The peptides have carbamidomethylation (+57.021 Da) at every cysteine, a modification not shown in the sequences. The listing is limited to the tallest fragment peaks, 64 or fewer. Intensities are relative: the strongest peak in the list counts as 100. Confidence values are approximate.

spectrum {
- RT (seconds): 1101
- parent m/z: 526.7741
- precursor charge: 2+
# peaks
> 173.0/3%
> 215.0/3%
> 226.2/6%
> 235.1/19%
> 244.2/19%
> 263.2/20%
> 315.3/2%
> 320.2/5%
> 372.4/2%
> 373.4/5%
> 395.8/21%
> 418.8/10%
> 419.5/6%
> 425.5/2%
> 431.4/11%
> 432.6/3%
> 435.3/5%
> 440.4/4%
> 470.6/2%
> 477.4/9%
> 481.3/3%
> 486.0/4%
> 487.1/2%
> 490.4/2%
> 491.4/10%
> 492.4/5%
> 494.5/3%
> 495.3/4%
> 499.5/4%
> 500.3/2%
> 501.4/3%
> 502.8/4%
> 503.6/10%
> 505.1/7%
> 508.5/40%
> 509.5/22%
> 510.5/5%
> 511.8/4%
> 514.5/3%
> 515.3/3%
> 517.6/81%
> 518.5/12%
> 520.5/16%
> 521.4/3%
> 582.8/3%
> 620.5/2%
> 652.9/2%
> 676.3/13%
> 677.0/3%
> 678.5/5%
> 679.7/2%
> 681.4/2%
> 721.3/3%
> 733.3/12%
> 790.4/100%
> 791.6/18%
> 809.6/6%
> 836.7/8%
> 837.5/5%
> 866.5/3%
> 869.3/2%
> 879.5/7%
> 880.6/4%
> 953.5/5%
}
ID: VYGPTYGAPK
Confidence: 99%
PTMs: none
Formula: C50H73N11O14
Monoisotopic mass: 1051.5338 Da
Backbone bonds with an ion: 6 of 9
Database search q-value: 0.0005
Order taken from the database: P4-Y6, P9-K10
Fragment annotation: 244.2 (y2 +PK) | 315.3 (y3 +A) | 372.4 (y4 +G) | 733.3 (y7 +PTY) | 790.4 (y8 +G) | 395.8 (y8++) | 953.5 (y9 +Y) | 477.4 (y9++) | 263.2 (b2 +VY) | 320.2 (b3 +G) | 681.4 (b6 +PTY) | 809.6 (b8 +GA) | 226.2 (y2-H2O) | 235.1 (a2) | 517.6 (precursor-H2O++) | 791.6 (y8 iso1)

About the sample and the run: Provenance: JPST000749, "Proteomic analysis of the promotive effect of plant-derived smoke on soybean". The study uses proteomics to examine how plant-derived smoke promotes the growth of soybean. The sample was digested using trypsin. Instrument = LTQ Orbitrap. The fragment scans are low resolution (about ±0.5 m/z).